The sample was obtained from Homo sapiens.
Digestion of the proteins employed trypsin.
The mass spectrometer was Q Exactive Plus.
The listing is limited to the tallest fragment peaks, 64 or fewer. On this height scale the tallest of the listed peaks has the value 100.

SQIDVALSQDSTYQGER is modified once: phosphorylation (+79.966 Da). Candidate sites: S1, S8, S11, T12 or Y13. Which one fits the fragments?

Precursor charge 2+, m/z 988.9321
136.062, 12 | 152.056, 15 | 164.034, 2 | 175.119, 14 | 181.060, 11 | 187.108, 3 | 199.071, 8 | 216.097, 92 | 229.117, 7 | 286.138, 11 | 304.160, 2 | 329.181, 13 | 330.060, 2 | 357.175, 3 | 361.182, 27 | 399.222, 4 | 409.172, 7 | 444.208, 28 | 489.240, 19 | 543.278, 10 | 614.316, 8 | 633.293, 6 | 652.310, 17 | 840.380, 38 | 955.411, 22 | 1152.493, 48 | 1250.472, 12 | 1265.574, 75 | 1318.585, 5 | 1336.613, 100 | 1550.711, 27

Modification at S8 explains y7+ at 840.380 and y8+ at 955.411; modification at S11 does not. On the basis of y7+ at 840.380 and y8+ at 955.411, the site that fits is S8, not T12. The observation of y5+ at 652.310, y7+ at 840.380 and y8+ at 955.411 is consistent with S8 and inconsistent with Y13. So it is S8: SQIDVALS[Phospho]QDSTYQGER.

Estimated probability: 99%
Matched peaks: 175.119 is y1+, 199.071 is b2-NH3+, 216.097 is b2+, 229.117 is int(ID), 286.138 is int(DVA), 304.160 is y2+, 329.181 is b3+, 357.175 is int(QID), 361.182 is y3+, 399.222 is int(IDVA), 444.208 is b4+, 489.240 is y4+, 543.278 is b5+, 614.316 is b6+, 633.293 is y11-H3PO4++, 652.310 is y5+, 840.380 is y7+, 955.411 is y8+, 1152.493 is y10-H3PO4+, 1250.472 is y10+, 1265.574 is y11-H3PO4+, 1336.613 is y12-H3PO4+, 1550.711 is y14-H3PO4+